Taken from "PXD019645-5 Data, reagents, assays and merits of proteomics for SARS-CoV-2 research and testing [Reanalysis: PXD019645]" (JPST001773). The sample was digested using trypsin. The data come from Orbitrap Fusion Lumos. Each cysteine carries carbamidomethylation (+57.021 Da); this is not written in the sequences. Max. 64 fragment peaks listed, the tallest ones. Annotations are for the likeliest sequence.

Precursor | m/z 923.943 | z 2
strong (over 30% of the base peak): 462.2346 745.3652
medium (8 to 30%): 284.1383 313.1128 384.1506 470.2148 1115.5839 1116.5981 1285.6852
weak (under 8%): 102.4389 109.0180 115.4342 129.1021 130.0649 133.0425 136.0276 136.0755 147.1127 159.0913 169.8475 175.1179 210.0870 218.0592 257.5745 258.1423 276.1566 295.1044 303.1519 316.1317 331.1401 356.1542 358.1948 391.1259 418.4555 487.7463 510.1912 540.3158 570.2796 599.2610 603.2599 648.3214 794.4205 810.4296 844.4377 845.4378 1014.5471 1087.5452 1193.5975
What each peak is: 147.11 [y1], 276.16 [y2], 462.23 [y3], 648.32 [y4], 745.37 [y5], 1014.55 [y8], 1115.58 [y9], 1285.69 [y11], 129.10 [y1-H2O], 258.14 [y2-H2O], 313.11 [b4-H2O], 384.15 [b5-H2O], 218.06 [internal-CG], 284.14 [internal-PW], 316.13 [internal-WE], 470.21 [internal-PWW], 599.26 [internal-PWWE], 133.04 [imm. C(cam)], 159.09 [imm. W]
Putative IDs:
1. ESGGACGITGVIPWWEK | 0.98
Elemental formula: C83H123N21O25S
Explained intensity: 68%
Observed mass: 1845.871 Da
Order not fixed by the main ion series: E1-C6, G7-I8, G10-I12